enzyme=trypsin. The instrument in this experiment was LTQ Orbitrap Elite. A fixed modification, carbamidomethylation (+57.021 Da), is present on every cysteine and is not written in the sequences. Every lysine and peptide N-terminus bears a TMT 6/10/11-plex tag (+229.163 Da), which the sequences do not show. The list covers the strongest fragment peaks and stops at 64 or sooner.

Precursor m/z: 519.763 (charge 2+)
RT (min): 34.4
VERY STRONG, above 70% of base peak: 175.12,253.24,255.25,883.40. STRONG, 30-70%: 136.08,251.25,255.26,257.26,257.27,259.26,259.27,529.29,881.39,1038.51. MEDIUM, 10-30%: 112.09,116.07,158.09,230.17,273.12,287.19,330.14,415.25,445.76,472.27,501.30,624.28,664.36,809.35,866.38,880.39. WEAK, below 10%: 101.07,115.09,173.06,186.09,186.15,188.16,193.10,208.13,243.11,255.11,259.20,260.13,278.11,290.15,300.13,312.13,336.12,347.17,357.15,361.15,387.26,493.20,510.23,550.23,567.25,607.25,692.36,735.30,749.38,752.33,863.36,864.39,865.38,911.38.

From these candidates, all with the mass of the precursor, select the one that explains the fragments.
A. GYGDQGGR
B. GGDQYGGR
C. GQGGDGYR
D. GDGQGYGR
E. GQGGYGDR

E. Per candidate, the matched b and y ions number 4 for A, 4 for B, 10 for C, 4 for D and 13 for E.

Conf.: 0.99
Marked peaks: 175.12 [y1]; 290.15 [y2]; 347.17 [y3]; 510.23 [y4]; 567.25 [y5]; 624.28 [y6]; 752.33 [y7]; 287.19 [b1]; 415.25 [b2]; 472.27 [b3]; 529.29 [b4]; 692.36 [b5]; 749.38 [b6]; 158.09 [y1-NH3]; 273.12 [y2-NH3]; 330.14 [y3-NH3]; 493.20 [y4-NH3]; 550.23 [y5-NH3]; 607.25 [y6-NH3]; 735.30 [y7-NH3]; 259.20 [a1]; 387.26 [a2]; 501.30 [a4]; 664.36 [a5]; 1038.51 [precursor]; 243.11 [int QGG]; 278.11 [int GGY]; 336.12 [int YGD]; 101.07 [imm(Q)]; 112.09 [imm(R-NH3)]; 136.08 [imm(Y)]; 230.17 [whole tag]